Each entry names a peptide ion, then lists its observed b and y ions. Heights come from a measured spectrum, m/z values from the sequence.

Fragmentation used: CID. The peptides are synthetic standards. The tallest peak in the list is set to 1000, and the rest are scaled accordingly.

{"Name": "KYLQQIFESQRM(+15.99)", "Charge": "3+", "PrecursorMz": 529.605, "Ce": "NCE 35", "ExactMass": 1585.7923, "msms": {"166.053": [50, "y1"], "225.610": [10, "y3++"], "267.158": [20, "b4++"], "269.126": [100, "y4++"], "292.166": [30, "b2"], "322.154": [250, "y2"], "331.187": [210, "b5++"], "333.647": [110, "y5++"], "387.729": [600, "b6++"], "405.250": [210, "b3"], "407.182": [520, "y6++"], "450.213": [290, "y3"], "461.263": [450, "b7++"], "463.724": [100, "y7++"], "533.308": [50, "b4"], "537.245": [720, "y4"], "569.301": [280, "b9++"], "591.782": [50, "y9++"], "633.330": [120, "b10++"], "648.324": [320, "y10++"], "661.367": [560, "b5"], "666.288": [1000, "y5"], "711.380": [530, "b11++"], "729.856": [70, "y11++"], "774.451": [770, "b6"], "813.356": [720, "y6"], "921.519": [180, "b7"], "926.440": [30, "y7"], "1050.562": [70, "b8"]}}

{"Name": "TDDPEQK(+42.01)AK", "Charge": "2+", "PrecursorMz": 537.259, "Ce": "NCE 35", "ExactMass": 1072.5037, "msms": {"217.082": [260, "b2"], "218.150": [70, "y2"], "332.109": [470, "b3"], "371.708": [320, "y6++"], "388.255": [120, "y3"], "429.162": [720, "b4"], "486.735": [60, "y8++"], "516.314": [100, "y4"], "558.204": [40, "b5"], "645.357": [90, "y5"], "686.263": [50, "b6"], "742.409": [1000, "y6"], "856.368": [70, "b7"], "857.436": [680, "y7"], "927.405": [110, "b8"], "972.463": [20, "y8"]}}

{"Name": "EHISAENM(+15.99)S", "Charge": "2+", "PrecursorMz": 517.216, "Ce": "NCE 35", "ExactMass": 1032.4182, "msms": {"253.085": [50, "y2"], "267.109": [50, "b2"], "367.128": [220, "y3"], "380.193": [60, "b3"], "391.177": [20, "b7++"], "464.695": [1000, "b8++"], "467.225": [110, "b4"], "496.171": [60, "y4"], "538.262": [40, "b5"], "567.208": [30, "y5"], "654.240": [40, "y6"], "667.305": [200, "b6"], "767.324": [30, "y7"], "781.348": [110, "b7"], "928.383": [30, "b8"]}}

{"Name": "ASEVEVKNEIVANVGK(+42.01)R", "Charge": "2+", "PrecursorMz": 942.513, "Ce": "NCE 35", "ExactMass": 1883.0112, "msms": {"288.119": [10, "b3"], "345.224": [20, "y2"], "387.187": [30, "b4"], "402.246": [120, "y3"], "501.314": [100, "y4"], "514.298": [20, "y9++"], "516.230": [100, "b5"], "550.285": [20, "b10++"], "571.320": [10, "y10++"], "599.819": [20, "b11++"], "615.298": [330, "b6"], "635.367": [90, "y11++"], "684.902": [160, "y12++"], "686.394": [500, "y6"], "692.359": [20, "b13++"], "741.894": [40, "b14++"], "743.393": [40, "b7"], "749.423": [90, "y13++"], "770.404": [190, "b15++"], "785.463": [490, "y7"], "798.957": [170, "y14++"], "855.457": [20, "b16++"], "857.436": [130, "b8"], "863.478": [40, "y15++"], "898.547": [450, "y8"], "906.994": [70, "y16++"], "986.479": [100, "b9"], "1027.589": [290, "y9"], "1099.563": [120, "b10"], "1141.632": [1000, "y10"], "1198.631": [110, "b11"], "1269.668": [610, "b12"], "1368.796": [180, "y12"], "1383.711": [30, "b13"], "1482.780": [100, "b14"], "1497.838": [110, "y13"], "1539.801": [20, "b15"], "1709.907": [70, "b16"]}}

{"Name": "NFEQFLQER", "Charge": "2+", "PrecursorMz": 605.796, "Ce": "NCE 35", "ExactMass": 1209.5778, "msms": {"175.119": [50, "y1"], "262.119": [470, "b2"], "304.162": [310, "y2"], "391.161": [400, "b3"], "410.719": [40, "y6++"], "432.220": [700, "y3"], "475.241": [80, "y7++"], "519.220": [230, "b4"], "545.304": [600, "y4"], "548.775": [190, "y8++"], "666.288": [270, "b5"], "692.373": [670, "y5"], "779.372": [290, "b6"], "820.431": [630, "y6"], "907.431": [160, "b7"], "949.474": [1000, "y7"], "1036.473": [90, "b8"]}}

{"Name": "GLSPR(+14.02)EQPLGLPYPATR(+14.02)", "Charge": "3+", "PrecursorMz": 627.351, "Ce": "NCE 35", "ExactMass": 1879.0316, "msms": {"359.698": [190, "y6++"], "416.240": [20, "y7++"], "440.238": [10, "b8++"], "458.272": [100, "y4"], "496.780": [130, "b9++"], "525.314": [100, "b5"], "549.819": [40, "y10++"], "581.833": [1000, "b11++"], "621.336": [30, "y5"], "711.891": [40, "b13++"], "718.388": [660, "y6"], "782.416": [30, "b7"], "795.936": [10, "b15++"], "811.954": [30, "y14++"], "831.472": [20, "y7"], "846.459": [20, "b16++"], "855.470": [30, "y15++"], "888.494": [80, "y8"], "992.552": [10, "b9"], "1049.574": [20, "b10"], "1162.658": [120, "b11"]}}

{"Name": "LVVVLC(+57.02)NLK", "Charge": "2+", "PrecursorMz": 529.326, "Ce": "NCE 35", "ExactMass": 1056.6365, "msms": {"213.160": [430, "b2"], "260.197": [50, "y2"], "267.639": [50, "y4++"], "312.228": [240, "b3"], "324.181": [10, "y5++"], "373.715": [40, "y6++"], "374.240": [90, "y3"], "411.297": [230, "b4"], "423.249": [370, "y7++"], "472.784": [90, "y8++"], "534.270": [70, "y4"], "647.354": [460, "y5"], "684.411": [100, "b6"], "746.423": [470, "y6"], "798.454": [20, "b7"], "845.491": [1000, "y7"], "911.538": [40, "b8"], "944.560": [40, "y8"]}}